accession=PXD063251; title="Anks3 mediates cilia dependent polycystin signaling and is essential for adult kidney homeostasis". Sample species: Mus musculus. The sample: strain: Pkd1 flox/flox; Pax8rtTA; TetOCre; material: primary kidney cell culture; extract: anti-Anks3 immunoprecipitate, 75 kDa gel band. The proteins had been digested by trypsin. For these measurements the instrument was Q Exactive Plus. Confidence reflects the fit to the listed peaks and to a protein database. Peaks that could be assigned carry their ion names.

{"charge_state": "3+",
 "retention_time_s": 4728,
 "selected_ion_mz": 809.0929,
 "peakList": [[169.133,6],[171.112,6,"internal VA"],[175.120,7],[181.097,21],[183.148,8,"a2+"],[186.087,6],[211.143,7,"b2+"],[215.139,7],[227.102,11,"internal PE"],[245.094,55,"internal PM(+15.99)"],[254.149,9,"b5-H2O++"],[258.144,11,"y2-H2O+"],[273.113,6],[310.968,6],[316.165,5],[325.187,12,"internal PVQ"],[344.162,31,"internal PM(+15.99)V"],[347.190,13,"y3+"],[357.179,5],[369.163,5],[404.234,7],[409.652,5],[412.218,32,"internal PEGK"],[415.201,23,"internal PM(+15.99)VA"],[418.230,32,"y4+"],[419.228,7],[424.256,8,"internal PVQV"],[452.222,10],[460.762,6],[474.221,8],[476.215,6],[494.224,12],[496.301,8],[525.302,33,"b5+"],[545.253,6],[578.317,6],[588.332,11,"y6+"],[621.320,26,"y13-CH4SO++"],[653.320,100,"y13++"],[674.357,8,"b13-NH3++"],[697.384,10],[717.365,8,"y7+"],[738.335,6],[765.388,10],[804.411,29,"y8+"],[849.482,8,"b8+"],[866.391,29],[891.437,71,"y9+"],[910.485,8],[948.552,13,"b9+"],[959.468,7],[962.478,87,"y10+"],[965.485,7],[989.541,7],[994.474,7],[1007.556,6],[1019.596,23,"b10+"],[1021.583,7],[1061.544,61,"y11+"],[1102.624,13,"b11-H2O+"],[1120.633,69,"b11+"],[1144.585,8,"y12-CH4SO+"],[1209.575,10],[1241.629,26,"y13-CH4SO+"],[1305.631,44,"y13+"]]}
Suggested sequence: LPEGKPVQVATPM(+15.99)VASSEAVAAEK
Conf.: firm
Calculated mass: 2424.2570 Da | Share of listed intensity explained: 77% | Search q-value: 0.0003 | Protein: Rab11 family-interacting protein 5 (Rab11fip5, Q8R361) | Residues: 424-447 | Organism: Mus musculus | Residues whose order the peaks leave open: L1-P2, E3-K5, P6-Q8, P12-M13, A19-V20, A22-K24